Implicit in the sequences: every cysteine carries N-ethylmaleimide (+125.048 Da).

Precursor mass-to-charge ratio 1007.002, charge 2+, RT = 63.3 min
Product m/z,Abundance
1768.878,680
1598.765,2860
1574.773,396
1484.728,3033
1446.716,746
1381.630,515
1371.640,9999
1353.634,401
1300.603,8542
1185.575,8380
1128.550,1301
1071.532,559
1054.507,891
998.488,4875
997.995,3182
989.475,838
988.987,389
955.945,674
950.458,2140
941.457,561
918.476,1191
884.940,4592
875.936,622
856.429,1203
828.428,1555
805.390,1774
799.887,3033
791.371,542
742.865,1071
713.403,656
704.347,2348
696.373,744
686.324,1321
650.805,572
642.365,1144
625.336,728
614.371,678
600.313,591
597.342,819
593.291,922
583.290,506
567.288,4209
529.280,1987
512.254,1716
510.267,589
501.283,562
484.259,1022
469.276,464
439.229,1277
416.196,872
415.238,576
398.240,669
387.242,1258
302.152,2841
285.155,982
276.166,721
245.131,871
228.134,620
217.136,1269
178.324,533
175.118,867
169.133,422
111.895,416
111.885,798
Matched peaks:
y1 175.118
y2 276.166
y3 439.229
y4 510.267
y5 567.288
y6 704.347
y7 805.390
y8 918.476
y9 1071.532
y10 1128.550
y11 1185.575
y11++ 593.291
y12 1300.603
y12++ 650.805
y13 1371.640
y13++ 686.324
y14 1484.728
y14++ 742.865
y15 1598.765
y15++ 799.887
y16++ 856.429
y17 1768.878
y17++ 884.940
y18++ 950.458
b2 245.131
b3 302.152
b4 415.238
b5 529.280
b6 642.365
b7 713.403
b8 828.428
b14 1446.716
b16 1574.773
y9-NH3 1054.507
y13-H2O 1353.634
y15-NH3++ 791.371
y17-H2O++ 875.936
y18-H2O++ 941.457
b5-NH3 512.254
b6-NH3 625.336
b7-NH3 696.373
a2 217.136
a4 387.242
a5 501.283
a6 614.371
prec-H2O++ 997.995
prec-NH3++ 998.488
internal LN 228.134
internal GLN 285.155
internal GLNL 398.240
internal MGLN 416.196
Peptide: IMGLNLADGGH(+15.99)LTHGAYTR
How sure: near certain, 99%
Monoisotopic mass: 2011.9898 Da | Matched intensity: 92% | From protein: glycine hydroxymethyltransferase (FGENESH: predicted gene_10.321, A0A0K3CKY5) | Order not shown by the fragments: none

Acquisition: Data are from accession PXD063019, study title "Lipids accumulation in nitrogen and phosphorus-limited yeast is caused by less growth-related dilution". The study covers Yarrowia lipolytica and Rhodotorula toruloides. Digested with trypsin. Fragmentation by HCD.